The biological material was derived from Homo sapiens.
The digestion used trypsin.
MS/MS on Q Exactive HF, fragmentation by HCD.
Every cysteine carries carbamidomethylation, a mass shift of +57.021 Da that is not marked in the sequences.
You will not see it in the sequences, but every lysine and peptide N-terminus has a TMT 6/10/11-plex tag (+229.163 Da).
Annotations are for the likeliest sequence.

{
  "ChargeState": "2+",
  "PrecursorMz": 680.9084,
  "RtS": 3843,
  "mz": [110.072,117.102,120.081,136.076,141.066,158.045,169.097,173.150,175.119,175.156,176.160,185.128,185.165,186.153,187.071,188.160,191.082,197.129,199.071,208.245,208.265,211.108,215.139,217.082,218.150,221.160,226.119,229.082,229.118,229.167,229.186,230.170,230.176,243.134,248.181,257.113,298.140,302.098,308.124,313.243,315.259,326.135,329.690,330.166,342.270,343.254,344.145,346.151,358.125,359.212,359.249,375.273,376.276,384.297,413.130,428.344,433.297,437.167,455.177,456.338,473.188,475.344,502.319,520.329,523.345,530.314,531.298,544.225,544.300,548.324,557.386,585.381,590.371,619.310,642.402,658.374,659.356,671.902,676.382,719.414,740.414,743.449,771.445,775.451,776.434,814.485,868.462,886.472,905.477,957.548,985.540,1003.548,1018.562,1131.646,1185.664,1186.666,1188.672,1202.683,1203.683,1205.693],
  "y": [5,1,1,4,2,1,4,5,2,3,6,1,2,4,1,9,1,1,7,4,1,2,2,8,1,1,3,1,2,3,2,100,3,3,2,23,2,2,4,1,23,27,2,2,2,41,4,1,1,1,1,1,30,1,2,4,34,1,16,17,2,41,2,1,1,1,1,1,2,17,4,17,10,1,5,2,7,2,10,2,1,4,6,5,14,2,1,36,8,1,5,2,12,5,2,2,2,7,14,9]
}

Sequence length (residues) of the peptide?
Residues: 8.

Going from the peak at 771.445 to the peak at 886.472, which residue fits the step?
The spacing of 115.027 matches aspartate (D), whose residue mass is 115.027.

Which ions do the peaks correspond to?
376.28 -> y1 | 475.34 -> y2 | 590.37 -> y3 | 719.41 -> y4 | 776.43 -> y5 | 905.48 -> y6 | 1018.56 -> y7 | 343.25 -> b1 | 456.34 -> b2 | 585.38 -> b3 | 642.40 -> b4 | 771.45 -> b5 | 886.47 -> b6 | 985.54 -> b7 | 359.25 -> y1-NH3 | 868.46 -> b6-H2O | 315.26 -> a1 | 428.34 -> a2 | 557.39 -> a3 | 743.45 -> a5 | 957.55 -> a7 | 671.90 -> parent-H2O 2+ | 302.10 -> internal GED | 326.14 -> internal EDV-H2O | 344.15 -> internal EDV | 230.17 -> intact tag

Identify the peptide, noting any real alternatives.
  LLEGEDVK | confident

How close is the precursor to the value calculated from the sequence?
+0.5 ppm, based on a calculated m/z of 680.9080.

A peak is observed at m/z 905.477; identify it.
Ion: y6. m/z: 905.477. Corresponds to the last 6 residues (EGEDVK), charge 1+.

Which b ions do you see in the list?
b1, b2, b3, b4, b5, b6 and b7.

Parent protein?
Keratin, type I cytoskeletal 20 (KRT20, P35900), residues 373 to 380.